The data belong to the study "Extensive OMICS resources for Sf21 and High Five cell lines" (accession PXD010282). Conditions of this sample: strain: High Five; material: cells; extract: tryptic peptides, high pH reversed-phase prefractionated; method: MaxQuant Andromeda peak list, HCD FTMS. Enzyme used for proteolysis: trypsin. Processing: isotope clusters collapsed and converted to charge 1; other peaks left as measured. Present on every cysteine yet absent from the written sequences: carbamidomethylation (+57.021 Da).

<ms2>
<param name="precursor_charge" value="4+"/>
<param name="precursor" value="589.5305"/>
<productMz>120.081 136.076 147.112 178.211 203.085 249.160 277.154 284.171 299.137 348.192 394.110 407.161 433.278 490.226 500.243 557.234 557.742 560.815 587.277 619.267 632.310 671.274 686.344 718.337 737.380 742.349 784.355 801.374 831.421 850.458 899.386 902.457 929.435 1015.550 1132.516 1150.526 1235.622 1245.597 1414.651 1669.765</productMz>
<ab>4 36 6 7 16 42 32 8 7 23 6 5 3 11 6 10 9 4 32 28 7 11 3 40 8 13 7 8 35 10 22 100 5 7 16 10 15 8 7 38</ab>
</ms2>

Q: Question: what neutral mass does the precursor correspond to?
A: 2354.093 Da, found by subtracting 1.00728 from the m/z and multiplying the difference by 4.

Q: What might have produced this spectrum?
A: [Gln->pyro-Glu]-QILYNHSHSSLYGADVSTDHK (very strong)

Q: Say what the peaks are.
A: {"Imm-Y": 136.076, "y1": 147.112, "y2": 284.171, "y4": 500.243, "y5": 587.277, "b11^2": 632.310, "y6": 686.344, "b13^2": 742.349, "y7-NH3": 784.355, "y7": 801.374, "y9": 929.435, "b10-H2O": 1132.516, "b10": 1150.526, "b11-H2O": 1245.597, "b15": 1669.765}

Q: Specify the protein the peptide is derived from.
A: Glycerol-3-phosphate acyltransferase 1, mitochondrial isoform X1 (LOC118270204, A0A9R0DWH4, Spodoptera frugiperda), residues 490 to 510 (other genes whose proteins hold it: 3).

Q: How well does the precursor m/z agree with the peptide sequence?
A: Since the calculated m/z is 589.5305, the error works out to +0.1 ppm.